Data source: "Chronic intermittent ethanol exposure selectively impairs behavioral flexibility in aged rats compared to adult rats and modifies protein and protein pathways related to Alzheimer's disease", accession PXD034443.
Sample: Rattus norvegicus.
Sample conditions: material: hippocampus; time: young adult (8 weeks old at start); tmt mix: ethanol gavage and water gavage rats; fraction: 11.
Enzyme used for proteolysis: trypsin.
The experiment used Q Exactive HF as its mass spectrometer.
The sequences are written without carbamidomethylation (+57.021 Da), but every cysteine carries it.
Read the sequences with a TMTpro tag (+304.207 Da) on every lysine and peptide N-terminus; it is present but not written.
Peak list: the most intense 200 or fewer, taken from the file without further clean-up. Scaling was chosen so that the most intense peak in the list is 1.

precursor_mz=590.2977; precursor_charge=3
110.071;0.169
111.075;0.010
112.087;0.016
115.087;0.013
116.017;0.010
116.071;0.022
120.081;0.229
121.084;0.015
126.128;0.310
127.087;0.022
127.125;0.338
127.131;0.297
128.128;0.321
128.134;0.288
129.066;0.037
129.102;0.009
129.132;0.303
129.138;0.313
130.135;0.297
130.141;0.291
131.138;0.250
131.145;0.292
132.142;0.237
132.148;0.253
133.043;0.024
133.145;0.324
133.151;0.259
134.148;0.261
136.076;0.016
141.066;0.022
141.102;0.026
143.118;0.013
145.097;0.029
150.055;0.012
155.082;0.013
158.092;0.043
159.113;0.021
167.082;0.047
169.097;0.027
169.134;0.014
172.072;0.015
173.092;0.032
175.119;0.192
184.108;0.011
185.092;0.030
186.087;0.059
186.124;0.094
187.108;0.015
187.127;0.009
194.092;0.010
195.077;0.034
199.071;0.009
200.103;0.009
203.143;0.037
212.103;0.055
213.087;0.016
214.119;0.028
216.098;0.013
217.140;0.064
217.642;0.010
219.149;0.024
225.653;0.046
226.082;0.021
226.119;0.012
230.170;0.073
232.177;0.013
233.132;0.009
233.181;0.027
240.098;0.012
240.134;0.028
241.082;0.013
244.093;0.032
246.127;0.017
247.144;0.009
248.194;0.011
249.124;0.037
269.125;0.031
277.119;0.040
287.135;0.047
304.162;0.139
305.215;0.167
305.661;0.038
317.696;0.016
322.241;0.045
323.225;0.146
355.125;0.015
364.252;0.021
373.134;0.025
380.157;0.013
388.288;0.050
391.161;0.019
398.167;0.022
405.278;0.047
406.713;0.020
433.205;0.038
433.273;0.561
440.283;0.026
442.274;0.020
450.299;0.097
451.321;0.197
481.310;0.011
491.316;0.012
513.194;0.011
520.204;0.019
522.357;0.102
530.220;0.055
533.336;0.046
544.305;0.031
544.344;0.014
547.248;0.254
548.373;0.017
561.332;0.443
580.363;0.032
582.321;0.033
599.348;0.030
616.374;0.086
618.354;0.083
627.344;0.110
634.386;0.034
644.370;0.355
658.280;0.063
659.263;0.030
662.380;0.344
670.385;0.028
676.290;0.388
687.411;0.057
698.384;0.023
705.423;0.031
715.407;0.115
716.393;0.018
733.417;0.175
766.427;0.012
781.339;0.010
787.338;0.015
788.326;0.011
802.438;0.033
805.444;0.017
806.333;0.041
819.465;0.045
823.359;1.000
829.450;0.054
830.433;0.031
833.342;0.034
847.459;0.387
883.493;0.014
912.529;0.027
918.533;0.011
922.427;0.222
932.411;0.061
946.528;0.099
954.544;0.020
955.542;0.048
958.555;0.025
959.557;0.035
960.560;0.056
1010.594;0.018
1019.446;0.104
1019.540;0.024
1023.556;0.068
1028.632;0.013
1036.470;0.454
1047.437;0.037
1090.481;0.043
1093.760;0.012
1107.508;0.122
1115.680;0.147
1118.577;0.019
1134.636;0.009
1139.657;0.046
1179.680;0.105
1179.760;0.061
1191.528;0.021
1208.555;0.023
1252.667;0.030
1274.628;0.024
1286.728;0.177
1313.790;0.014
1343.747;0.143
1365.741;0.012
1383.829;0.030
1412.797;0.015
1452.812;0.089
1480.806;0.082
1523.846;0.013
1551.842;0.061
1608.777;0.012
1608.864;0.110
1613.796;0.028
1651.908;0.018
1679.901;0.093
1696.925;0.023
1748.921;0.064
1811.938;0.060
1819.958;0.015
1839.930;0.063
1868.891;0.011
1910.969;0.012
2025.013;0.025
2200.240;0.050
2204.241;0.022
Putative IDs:
1. QQTANVFENEER, near certain
PTMs: only the fixed ones
Molecular formula: C68[13C]7H118N20[15N]2O27
Theoretical neutral mass: 1767.8712 Da
Bonds covered: 11 of 11
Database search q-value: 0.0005
Order not shown by the fragments: none
Labelled peaks: y6+ = 823.359, b1+ = 433.273, y8+ = 1036.470, b2+ = 561.332, y5+ = 676.290, b5+ = 847.459, b3-H2O+ = 644.370, b3+ = 662.380, reporter = 127.125, reporter = 133.145, reporter = 128.128, reporter = 129.138, reporter = 126.128, reporter = 129.132, reporter = 127.131, reporter = 130.135, reporter = 131.145, reporter = 130.141, reporter = 128.134, reporter = 134.148, reporter = 133.151, y4+ = 547.248, reporter = 132.148, reporter = 131.138, reporter = 132.142, imm(F) = 120.081, y7+ = 922.427, y1+ = 175.119, b4+ = 733.417, intact tag = 305.215, y2+ = 304.162, y9+ = 1107.508, b4-H2O+ = 715.407, y8-NH3+ = 1019.446, b6+ = 946.528, int(NV-CO) = 186.124, y5-H2O+ = 658.280, int(AN) = 186.087, y4-NH3+ = 530.220, b5-H2O+ = 829.450, a1+ = 405.278, y2-NH3+ = 287.135, a2+ = 533.336, a5+ = 819.465, y1-NH3+ = 158.092, y9-NH3+ = 1090.481, y6-NH3+ = 806.333, int(FE) = 277.119, y3+ = 433.205, int(FE-CO) = 249.124, a3+ = 634.386, int(TA) = 173.092, int(EN) = 244.093, a4+ = 705.423, b5-NH3+ = 830.433, b2-NH3+ = 544.305, y5-NH3+ = 659.263, int(TA-CO) = 145.097, int(NV) = 214.119, int(ENE) = 373.134, int(VF-CO) = 219.149, y10+ = 1208.555, y10-NH3+ = 1191.528, int(EN-H2O) = 226.082, int(FENE) = 520.204, int(FEN) = 391.161, b4-NH3+ = 716.393, imm(R-NH3) = 112.087, int(ENE-H2O) = 355.125, imm(F) 13C = 121.084, int(EN-CO) = 216.098, int(TA-H2O) = 155.082, a6+ = 918.533, int(VF) = 247.144, int(NV-CO) 13C = 187.127